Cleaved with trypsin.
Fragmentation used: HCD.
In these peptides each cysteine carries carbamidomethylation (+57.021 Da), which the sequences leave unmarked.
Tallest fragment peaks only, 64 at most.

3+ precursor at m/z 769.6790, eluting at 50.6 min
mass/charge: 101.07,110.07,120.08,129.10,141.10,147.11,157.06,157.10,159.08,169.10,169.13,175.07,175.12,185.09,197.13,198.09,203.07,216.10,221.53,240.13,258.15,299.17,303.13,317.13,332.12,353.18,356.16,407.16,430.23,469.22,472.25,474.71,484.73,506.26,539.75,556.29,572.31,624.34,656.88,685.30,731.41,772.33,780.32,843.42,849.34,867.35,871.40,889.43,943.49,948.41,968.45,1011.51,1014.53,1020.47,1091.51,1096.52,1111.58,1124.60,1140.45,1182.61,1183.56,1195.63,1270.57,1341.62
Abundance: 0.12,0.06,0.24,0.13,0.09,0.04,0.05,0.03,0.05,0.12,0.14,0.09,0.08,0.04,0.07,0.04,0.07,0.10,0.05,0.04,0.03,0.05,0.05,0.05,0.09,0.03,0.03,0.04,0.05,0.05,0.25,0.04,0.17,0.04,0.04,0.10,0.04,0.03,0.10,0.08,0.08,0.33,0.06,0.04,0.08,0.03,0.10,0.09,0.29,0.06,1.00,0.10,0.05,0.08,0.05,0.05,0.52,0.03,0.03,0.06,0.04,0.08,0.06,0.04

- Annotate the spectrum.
  y1 175.12 | y3 469.22 | y5 685.30 | y6 772.33 | y7 871.40 | y8 968.45 | y8^2 484.73 | y9 1096.52 | y11 1270.57 | y12 1341.62 | b2 203.07 | b4 407.16 | b8 780.32 | b9 867.35 | y9-H2O^2 539.75 | b3-H2O 332.12 | b9-H2O 849.34 | b10-H2O 948.41 | a2 175.07 | internal AS 159.08 | internal PV-CO 169.13 | internal PV 197.13 | internal SQ-H2O 198.09 | internal SQ 216.10 | internal ASV-H2O 240.13 | internal ASV 258.15 | internal SSQ 303.13 | immonium Q 101.07 | immonium F 120.08

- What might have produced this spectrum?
  DSFGSSQASVASSQPVSSEMYR
Est. probability: 0.99
Other candidates: nothing close

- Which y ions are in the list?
  y1, y3, y5, y6, y7, y8, y9, y11 and y12.